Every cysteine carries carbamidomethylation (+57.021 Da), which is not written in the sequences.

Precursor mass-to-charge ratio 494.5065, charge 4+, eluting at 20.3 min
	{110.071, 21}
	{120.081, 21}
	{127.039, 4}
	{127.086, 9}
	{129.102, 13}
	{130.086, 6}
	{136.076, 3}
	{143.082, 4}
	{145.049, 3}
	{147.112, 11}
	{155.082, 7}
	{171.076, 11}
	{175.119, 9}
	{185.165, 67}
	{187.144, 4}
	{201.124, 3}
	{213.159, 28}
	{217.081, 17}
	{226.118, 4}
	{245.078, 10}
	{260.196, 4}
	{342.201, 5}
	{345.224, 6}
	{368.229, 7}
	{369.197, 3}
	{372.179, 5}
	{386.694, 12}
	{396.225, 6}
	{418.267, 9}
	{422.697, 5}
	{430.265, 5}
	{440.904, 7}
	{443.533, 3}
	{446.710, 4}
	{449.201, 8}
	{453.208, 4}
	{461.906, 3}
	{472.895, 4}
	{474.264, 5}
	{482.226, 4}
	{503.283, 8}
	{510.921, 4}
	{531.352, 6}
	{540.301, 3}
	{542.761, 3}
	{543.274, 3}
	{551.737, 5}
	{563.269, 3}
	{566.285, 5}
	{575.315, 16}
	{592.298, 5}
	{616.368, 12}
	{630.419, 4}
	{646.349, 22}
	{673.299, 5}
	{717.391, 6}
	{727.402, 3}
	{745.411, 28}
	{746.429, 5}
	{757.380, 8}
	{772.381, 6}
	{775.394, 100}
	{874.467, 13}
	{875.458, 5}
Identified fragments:
| m/z | ion |
|---|---|
| 110.07 | Imm-H |
| 120.08 | Imm-F |
| 129.10 | y1-H2O |
| 130.09 | y1-NH3 |
| 147.11 | y1 |
| 201.12 | y4-NH3²⁺ |
| 260.20 | y2 |
| 418.27 | y4 |
| 422.70 | b7²⁺ |
| 449.20 | b11³⁺ |
| 461.91 | y12³⁺ |
| 482.23 | b12³⁺ |
| 531.35 | y5 |
| 551.74 | b9²⁺ |
| 592.30 | b5 |
| 630.42 | y6 |
| 673.30 | b11²⁺ |
Candidates, best first: {"HFAVHHDEEKDVITGLK": "99%"}
Molecular formula: C88H135N25O27
Precursor mass error: +0.5 ppm
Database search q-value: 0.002
From protein: NADPH oxidase 2 (Cybb, A0A9K3Y6N7)
Protein positions: 490-506
Protein's organism: Rattus norvegicus
Observed mass: 1973.997 Da
Specificity: one end was not made by the enzyme

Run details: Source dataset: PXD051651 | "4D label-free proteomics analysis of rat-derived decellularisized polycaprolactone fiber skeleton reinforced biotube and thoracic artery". The sample was taken from Rattus norvegicus. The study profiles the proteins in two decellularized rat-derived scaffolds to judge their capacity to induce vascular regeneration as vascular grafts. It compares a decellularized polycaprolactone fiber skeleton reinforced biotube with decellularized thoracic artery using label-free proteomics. Conditions of this sample: material: decellularized polycaprolactone fiber reinforced biotube. The peptides result from digestion with trypsin. MS instrument: Orbitrap Fusion | fragmentation: HCD.